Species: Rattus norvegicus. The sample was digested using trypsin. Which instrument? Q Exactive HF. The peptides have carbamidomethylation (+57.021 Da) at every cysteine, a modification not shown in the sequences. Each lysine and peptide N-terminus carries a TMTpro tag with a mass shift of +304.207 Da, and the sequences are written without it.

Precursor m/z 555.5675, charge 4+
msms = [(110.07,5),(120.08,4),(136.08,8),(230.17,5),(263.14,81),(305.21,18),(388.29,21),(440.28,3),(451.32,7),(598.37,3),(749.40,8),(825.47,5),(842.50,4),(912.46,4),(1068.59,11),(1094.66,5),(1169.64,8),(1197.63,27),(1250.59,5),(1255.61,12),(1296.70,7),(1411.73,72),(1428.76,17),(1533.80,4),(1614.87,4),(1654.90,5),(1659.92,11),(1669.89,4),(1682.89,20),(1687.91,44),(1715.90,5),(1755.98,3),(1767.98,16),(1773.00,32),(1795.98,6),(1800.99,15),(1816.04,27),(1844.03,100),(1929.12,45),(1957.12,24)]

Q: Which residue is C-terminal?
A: That is phenylalanine (F).

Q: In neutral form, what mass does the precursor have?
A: The value is 2218.241 Da, the product of (m/z − 1.00728) and 4.

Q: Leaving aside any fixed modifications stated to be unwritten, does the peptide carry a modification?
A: None.

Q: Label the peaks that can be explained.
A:
mz,ion
263.14,y2 +PF
598.37,b2 +HR
842.50,b4 +PF
1068.59,b6 +PE
1197.63,b7 +E
1296.70,b8 +V
1411.73,b9 +D
1844.03,b10 +K
1957.12,b11 +I
825.47,b4-NH3
1169.64,a7
1816.04,a10
1929.12,a11
110.07,immonium H
120.08,immonium F
305.21,tag ion

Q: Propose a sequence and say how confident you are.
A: HRPFPEEVDKIPF (secure, 99%)

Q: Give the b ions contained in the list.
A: b2, b4, b6, b7, b8, b9, b10 and b11.

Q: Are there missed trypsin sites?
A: Uncut after K10; total 1.

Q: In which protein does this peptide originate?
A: Ral GTPase-activating protein subunit beta (Ralgapb, P86410), residues 1014 to 1026; the same sequence is also encoded elsewhere (other genes: 1).

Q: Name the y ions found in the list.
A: y2.